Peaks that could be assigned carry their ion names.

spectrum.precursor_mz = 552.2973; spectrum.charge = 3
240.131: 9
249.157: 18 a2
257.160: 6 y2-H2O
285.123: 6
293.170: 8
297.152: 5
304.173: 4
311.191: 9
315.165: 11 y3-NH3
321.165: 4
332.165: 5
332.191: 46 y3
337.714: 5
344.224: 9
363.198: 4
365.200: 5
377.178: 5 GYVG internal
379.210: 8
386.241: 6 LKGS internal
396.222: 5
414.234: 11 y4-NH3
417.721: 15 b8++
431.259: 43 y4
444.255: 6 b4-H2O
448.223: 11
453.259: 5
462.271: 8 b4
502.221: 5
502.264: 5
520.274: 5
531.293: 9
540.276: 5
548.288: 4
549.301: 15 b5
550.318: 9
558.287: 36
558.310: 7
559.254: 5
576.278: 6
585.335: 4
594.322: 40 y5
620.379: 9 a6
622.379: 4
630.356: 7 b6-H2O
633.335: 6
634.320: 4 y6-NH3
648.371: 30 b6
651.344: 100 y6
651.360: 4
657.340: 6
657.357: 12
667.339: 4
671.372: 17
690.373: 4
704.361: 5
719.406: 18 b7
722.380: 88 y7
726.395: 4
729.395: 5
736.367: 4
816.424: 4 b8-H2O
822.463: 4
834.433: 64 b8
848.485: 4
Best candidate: YLKGSVADVAGYVGQK
P(correct): 99%
Mods: none
Elemental formula: C75H119N19O23
Precursor error: -1.5 ppm
Matched intensity: 66%
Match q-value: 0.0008
Organism: Cicer arietinum
Neutral mass: 1653.870 Da
Peptide ends: one end was not made by the enzyme

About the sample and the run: The mass spectrometer used for acquisition was timsTOF Pro.